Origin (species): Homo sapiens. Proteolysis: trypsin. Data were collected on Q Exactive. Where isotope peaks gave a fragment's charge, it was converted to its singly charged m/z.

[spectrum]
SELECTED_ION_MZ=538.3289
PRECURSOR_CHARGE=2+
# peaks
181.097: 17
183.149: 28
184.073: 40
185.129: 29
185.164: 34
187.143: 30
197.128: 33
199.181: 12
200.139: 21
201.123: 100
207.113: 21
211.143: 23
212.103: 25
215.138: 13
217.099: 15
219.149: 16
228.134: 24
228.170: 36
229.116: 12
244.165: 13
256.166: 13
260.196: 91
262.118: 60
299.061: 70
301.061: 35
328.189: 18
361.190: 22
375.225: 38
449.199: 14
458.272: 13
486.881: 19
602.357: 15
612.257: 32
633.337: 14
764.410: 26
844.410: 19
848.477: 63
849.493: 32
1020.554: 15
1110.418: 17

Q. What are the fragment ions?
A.
| m/z | ion |
|---|---|
| 260.196 | y2 +LK |
| 375.225 | y3 +D |
| 602.357 | y5 +NI |
| 848.477 | y7 +VF |
| 228.170 | b2 +VK |
| 211.143 | b2-NH3 |

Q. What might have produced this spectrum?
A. VKVFNIDLK
Assignment confidence: probable
Close rivals: none found

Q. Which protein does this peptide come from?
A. Gamma-interferon-inducible protein 16 (IFI16, Q16666), residues 613 to 621.

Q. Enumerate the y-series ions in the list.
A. y2, y3, y5 and y7.

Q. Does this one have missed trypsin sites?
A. No cut occurred after K2, so the count is 1.